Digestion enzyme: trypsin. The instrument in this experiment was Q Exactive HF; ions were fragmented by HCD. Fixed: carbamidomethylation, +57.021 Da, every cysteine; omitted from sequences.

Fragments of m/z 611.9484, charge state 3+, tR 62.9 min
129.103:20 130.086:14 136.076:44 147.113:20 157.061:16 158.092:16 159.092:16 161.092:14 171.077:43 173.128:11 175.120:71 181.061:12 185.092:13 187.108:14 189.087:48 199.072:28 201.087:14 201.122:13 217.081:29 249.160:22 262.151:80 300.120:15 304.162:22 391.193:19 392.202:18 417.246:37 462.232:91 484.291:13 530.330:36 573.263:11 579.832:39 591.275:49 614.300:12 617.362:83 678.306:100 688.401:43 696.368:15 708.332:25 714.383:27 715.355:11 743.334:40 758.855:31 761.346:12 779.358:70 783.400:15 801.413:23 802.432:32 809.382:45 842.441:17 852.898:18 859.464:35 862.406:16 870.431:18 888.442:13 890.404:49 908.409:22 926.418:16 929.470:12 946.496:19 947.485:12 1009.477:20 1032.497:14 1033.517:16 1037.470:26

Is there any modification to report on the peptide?
No.

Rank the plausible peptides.
1. ESTTGREFFTSEAESR - near certain

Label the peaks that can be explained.
* 175.120 = y1+ +R
* 262.151 = y2+ +S
* 391.193 = y3+ +E
* 462.232 = y4+ +A
* 591.275 = y5+ +E
* 678.306 = y6+ +S
* 779.358 = y7+ +T
* 926.418 = y8+ +F
* 708.332 = y12++
* 758.855 = y13++ +T
* 809.382 = y14++ +T
* 852.898 = y15++ +S
* 217.081 = b2+ +ES
* 761.346 = b7+
* 908.409 = b8+ +F
* 158.092 = y1-NH3+
* 573.263 = y5-H2O+
* 199.072 = b2-H2O+
* 300.120 = b3-H2O+
* 743.334 = b7-H2O+
* 890.404 = b8-H2O+
* 1037.470 = b9-H2O+
* 189.087 = a2+
* 201.087 = internal EA
Apparently also in the isolation window: VRDLETSSSGNASLIER, 3+, precursor 611.98. Ions: y2+ 304.162, y3+ 417.246, b4+ 484.291, y4+ 530.330, y5+ 617.362, y6+ 688.401, b6+ 714.383, b7+ 801.413, y8+ 859.464, b8+ 888.442, y9+ 946.496, b10+ 1032.497